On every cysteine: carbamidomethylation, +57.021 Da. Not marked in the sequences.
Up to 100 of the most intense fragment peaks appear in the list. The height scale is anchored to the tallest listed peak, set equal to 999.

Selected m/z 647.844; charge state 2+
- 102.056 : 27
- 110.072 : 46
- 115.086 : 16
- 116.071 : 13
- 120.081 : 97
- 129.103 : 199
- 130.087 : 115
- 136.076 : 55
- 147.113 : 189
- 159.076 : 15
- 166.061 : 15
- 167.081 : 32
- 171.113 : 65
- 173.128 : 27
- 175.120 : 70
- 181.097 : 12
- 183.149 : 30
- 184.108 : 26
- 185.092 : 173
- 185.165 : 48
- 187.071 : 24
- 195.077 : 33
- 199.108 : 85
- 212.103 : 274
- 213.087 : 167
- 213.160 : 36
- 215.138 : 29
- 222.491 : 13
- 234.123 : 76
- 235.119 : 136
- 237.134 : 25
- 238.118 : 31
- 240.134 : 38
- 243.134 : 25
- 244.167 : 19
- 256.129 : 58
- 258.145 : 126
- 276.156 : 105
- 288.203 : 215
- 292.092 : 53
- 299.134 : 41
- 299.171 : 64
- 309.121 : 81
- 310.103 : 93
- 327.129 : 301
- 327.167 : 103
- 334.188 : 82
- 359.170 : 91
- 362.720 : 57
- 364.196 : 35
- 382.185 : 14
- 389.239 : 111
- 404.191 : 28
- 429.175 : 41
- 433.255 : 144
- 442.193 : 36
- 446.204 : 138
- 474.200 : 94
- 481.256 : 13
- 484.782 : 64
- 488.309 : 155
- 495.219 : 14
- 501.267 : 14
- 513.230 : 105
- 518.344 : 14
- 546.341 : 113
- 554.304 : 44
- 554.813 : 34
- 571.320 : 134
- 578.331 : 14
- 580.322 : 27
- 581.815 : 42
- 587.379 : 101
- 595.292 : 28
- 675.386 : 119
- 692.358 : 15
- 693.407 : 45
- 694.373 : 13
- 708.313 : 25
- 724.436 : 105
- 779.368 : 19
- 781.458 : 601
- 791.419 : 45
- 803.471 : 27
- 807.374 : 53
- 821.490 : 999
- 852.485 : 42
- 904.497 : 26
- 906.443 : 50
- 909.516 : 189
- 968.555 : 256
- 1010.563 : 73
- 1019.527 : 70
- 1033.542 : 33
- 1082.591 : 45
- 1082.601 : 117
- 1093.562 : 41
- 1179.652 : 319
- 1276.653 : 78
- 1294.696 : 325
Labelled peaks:
147.113  y(1) +K
276.156  y(2) +E
389.239  y(3) +L
488.309  y(4) +V
587.379  y(5) +V
724.436  y(6) +H
362.720  y(6)++
821.490  y(7) +P
968.555  y(8) +F
484.782  y(8)++
1082.601  y(9) +N
1179.652  y(10) +P
213.087  b(2) +DP
327.129  b(3) +N
474.200  b(4) +F
708.313  b(6) +PH
807.374  b(7) +V
404.191  b(7)++
906.443  b(8) +V
1019.527  b(9) +L
129.103  y(1)-H2O
130.087  y(1)-NH3
258.145  y(2)-H2O
803.471  y(7)-H2O
581.815  y(10)-NH3++
195.077  b(2)-H2O
309.121  b(3)-H2O
310.103  b(3)-NH3
501.267  b(9)-H2O++
185.092  a(2)
299.134  a(3)
446.204  a(4)
184.108  int. PN-CO
185.165  int. VL-CO
212.103  int. PN
213.160  int. VL
215.138  int. LE-CO
235.119  int. PH
237.134  int. HV
243.134  int. LE
334.188  int. PHV
359.170  int. PNF
382.185  int. FPH
433.255  int. PHVV
481.256  int. FPHV
546.341  int. PHVVL
675.386  int. PHVVLE
102.056  imm. E
110.072  imm. H
120.081  imm. F
Sequence: DPNFPHVVLEK
Certainty: 99%
PTMs: none; Formula: C60H91N15O17; Cleavages seen: 10 of 10; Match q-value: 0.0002; Source protein: OPT oligopeptide transporter (SMACR_03063, A0A8S8ZU29)

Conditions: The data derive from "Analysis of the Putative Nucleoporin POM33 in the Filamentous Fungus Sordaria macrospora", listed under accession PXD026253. Source organism: Sordaria macrospora. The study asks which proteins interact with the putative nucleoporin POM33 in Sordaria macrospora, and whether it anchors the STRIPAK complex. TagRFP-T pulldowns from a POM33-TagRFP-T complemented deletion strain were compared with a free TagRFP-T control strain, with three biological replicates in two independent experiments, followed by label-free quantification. Experimental condition: material: mycelium; medium: biomalt maize medium (BMM), liquid; time: 3 days growth; extract: anti-TagRFP-T pulldown, in-gel tryptic digest. Protein cleavage by trypsin. The instrument used was Q Exactive HF. Where isotope peaks gave a fragment's charge, it was converted to its singly charged m/z.